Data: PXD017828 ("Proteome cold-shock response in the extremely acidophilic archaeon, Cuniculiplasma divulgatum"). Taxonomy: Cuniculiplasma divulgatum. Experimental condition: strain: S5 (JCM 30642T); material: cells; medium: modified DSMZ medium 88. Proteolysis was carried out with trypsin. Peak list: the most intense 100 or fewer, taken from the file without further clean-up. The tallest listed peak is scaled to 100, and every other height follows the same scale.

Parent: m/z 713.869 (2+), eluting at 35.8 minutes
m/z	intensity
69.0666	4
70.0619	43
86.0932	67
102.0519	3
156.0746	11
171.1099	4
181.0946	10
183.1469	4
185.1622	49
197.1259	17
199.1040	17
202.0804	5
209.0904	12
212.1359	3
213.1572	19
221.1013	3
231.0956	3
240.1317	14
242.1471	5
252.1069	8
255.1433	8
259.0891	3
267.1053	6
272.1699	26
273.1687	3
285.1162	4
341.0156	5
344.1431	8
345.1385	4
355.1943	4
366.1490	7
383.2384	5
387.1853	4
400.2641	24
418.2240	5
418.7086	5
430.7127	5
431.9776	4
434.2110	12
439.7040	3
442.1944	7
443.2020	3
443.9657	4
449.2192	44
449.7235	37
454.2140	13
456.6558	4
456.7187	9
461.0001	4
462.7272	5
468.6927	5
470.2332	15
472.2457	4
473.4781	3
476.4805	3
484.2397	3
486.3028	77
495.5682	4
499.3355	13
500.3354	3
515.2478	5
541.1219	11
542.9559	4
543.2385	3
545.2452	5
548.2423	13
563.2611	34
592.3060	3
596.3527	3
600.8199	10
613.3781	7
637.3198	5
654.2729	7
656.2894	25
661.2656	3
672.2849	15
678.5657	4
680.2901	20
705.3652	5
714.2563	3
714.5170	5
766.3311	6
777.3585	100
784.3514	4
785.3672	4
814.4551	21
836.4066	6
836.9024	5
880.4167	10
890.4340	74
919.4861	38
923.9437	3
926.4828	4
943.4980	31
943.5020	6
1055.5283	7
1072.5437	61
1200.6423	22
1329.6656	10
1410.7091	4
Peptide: PEKEENSNVKPR
Reliability: near certain
Next best: nothing close
Calculated mass: 1425.7212 Da; Explained intensity: 23%; Backbone bonds with an ion: 9 of 11; Protein match: Small ribosomal subunit protein eS4 (rps4e, A0A1N5VXM9); Location: 109-120; Protein's organism: Cuniculiplasma divulgatum; Termini: one end was not made by the enzyme
Interpreted peaks: a2 (199.1040), b2-H2O (209.0904), y2-NH3 (255.1433), y2 (272.1699), b3 (355.1943), y3-NH3 (383.2384), EKE internal (387.1853), y3 (400.2641), y8++ (472.2457), b4 (484.2397), y4 (499.3355), y4 isotope (500.3354), y10-NH3++ (592.3060), y5-NH3 (596.3527), y10++ (600.8199), y5 (613.3781), prec-NH3++ (705.3652), y7 (814.4551), y8-NH3 (926.4828), y8 (943.4980), y9-NH3 (1055.5283), y9 (1072.5437), y10 (1200.6423), y11 (1329.6656)